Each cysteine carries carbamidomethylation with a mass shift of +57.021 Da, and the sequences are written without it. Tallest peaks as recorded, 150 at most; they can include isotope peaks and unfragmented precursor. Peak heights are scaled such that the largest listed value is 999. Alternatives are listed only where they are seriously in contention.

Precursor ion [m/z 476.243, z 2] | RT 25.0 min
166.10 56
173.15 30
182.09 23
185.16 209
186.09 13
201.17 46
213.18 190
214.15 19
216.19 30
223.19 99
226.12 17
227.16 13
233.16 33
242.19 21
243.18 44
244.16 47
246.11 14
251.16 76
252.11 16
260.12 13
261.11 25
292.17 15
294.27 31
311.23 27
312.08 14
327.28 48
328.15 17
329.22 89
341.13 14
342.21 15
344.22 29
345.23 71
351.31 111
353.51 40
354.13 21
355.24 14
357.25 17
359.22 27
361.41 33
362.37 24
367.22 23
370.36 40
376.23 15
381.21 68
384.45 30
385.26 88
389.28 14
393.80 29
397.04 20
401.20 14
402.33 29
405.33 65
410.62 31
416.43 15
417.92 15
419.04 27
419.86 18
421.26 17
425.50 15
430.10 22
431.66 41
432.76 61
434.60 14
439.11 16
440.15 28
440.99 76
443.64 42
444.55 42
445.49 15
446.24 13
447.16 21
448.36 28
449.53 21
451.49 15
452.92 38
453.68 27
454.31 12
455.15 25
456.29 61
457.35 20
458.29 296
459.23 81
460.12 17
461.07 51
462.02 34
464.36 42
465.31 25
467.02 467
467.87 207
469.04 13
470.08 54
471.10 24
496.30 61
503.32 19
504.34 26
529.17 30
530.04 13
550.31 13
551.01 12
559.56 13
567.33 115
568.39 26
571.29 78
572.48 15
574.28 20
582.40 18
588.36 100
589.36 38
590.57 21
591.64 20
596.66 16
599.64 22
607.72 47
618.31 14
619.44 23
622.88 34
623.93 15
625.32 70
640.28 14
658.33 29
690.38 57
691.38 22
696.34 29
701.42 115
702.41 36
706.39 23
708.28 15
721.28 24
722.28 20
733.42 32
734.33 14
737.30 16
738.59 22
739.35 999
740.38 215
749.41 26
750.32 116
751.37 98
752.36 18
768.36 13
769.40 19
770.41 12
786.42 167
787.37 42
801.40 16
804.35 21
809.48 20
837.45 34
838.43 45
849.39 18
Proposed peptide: LVNEDSKF
Match probability: 0.99
Mods: none
Chemical formula: C42H66N10O15
Intensity explained: 39%
From protein: FRAS1-related extracellular matrix protein 2 (FREM2, Q5SZK8)
Residues the ladder does not order: none
Fragment assignments: 739.35 y6+; 467.02 p-H2O++; 740.38 y6+ isotope; 185.16 a2+; 213.18 b2+; 786.42 b7+; 571.29 b5+; 625.32 y5+; 381.21 y3+; 456.29 b4+; 496.30 y4+; 166.10 y1+; 327.28 b3+; 838.43 y7+; 787.37 b7+ isotope; 294.27 y2+; 658.33 b6+; 457.35 b4+ isotope; 572.48 b5+ isotope

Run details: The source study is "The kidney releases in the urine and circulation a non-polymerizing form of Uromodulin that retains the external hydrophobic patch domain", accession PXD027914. Sample source (organism): Homo sapiens. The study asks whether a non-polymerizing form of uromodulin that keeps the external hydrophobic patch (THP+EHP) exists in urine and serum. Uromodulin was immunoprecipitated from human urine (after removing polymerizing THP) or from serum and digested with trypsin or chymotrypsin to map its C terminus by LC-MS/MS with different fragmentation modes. Sample details: method: Orbitrap Fusion Lumos, chymotrypsin digest, CID. Protease: chymotrypsin. Fragmentation type: CID. Fragment tolerance: 0.5 m/z.